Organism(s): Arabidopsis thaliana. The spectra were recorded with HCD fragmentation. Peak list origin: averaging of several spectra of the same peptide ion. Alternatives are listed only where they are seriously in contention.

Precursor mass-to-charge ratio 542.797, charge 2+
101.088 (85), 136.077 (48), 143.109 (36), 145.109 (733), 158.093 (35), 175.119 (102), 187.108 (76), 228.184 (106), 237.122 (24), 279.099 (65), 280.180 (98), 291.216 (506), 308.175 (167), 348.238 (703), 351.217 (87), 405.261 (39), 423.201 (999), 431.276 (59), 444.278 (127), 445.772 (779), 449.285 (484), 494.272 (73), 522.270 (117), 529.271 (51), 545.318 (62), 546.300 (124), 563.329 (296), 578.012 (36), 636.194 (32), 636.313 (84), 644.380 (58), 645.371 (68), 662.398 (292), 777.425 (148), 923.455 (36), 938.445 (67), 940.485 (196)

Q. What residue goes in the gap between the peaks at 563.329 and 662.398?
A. The gap amounts to 99.069; the matching residue is valine (V) at residue mass 99.068.

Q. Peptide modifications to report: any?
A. Yes: an iTRAQ 4-plex tag on the N-terminus and an iTRAQ 4-plex tag on K7.

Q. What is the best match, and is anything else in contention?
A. [iTRAQ4plex]-YDVNTGK[iTRAQ4plex]
Chance of being right: 99%

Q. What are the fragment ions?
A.
b2 423.201
tag ion 145.109
y2 348.238
y1 291.216
y3 449.285
y4 563.329
y5 662.398
b1 308.175
y6 777.425
y4-NH3 546.300
b3 522.270
a1 280.180
b4 636.313
a3 494.272
y5-NH3 645.371
y4-H2O 545.318
y3-H2O 431.276
imm. Y 136.077

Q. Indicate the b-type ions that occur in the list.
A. b1, b2, b3 and b4.

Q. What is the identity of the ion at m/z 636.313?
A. The peak at m/z 636.313 belongs to b4, i.e. the first 4 residues (YDVN), charge 1+.